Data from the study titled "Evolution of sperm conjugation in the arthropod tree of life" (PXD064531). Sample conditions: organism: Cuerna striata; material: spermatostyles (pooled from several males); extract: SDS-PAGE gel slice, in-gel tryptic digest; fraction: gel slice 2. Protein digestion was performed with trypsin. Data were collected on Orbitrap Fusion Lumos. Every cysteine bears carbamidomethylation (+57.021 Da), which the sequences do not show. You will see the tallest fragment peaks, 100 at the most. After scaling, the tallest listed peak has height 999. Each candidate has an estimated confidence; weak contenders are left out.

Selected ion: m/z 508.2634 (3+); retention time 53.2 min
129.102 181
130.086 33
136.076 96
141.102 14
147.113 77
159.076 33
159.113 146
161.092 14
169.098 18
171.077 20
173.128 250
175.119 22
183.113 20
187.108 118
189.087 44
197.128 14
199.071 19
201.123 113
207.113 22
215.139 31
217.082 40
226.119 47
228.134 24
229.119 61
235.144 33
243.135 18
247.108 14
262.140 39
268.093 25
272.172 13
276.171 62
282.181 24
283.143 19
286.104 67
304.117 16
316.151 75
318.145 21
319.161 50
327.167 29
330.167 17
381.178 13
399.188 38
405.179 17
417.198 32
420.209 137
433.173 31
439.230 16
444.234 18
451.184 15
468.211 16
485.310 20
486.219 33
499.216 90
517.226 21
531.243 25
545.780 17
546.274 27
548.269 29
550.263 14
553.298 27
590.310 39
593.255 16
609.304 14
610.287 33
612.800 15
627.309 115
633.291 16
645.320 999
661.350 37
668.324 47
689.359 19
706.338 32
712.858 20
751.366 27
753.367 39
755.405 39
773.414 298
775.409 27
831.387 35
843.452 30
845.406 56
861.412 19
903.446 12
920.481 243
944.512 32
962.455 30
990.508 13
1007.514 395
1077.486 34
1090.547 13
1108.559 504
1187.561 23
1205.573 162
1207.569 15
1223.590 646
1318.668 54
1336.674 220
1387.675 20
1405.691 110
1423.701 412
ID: VSLDTSFKPQTGDK (confidence 0.99)
Modifications: none
Elemental formula: C66H107N17O24
Theoretical neutral mass: 1521.7675 Da
Share of listed intensity explained: 81%
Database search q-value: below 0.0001
Protein match: Uncharacterized protein (g.21870, A0A1B6G7T5)
Observed mass: 1521.768 Da
Order taken from the database: none
Peak identities: 147.113 y1 | 262.140 y2 | 319.161 y3 | 420.209 y4 | 548.269 y5 | 645.320 y6 | 773.414 y7 | 920.481 y8 | 1007.514 y9 | 1108.559 y10 | 1223.590 y11 | 1336.674 y12 | 1423.701 y13 | 187.108 b2 | 129.102 y1-H2O | 130.086 y1-NH3 | 531.243 y5-NH3 | 627.309 y6-H2O | 755.405 y7-H2O | 1090.547 y10-H2O | 545.780 y10-H2O++ | 546.274 y10-NH3++ | 1205.573 y11-H2O | 1318.668 y12-H2O | 1405.691 y13-H2O | 169.098 b2-H2O | 282.181 b3-H2O | 159.113 a2 | 159.076 internal TG | 161.092 internal TS-CO | 171.077 internal TS-H2O | 173.128 internal SL-CO | 183.113 internal SL-H2O | 189.087 internal TS | 199.071 internal DT-H2O | 201.123 internal SL | 217.082 internal DT | 226.119 internal PQ | 229.119 internal LD | 276.171 internal FK | 316.151 internal SLD | 327.167 internal PQT | 330.167 internal LDT | 417.198 internal SLDT | 451.184 internal DTSF | 499.216 internal PQTGD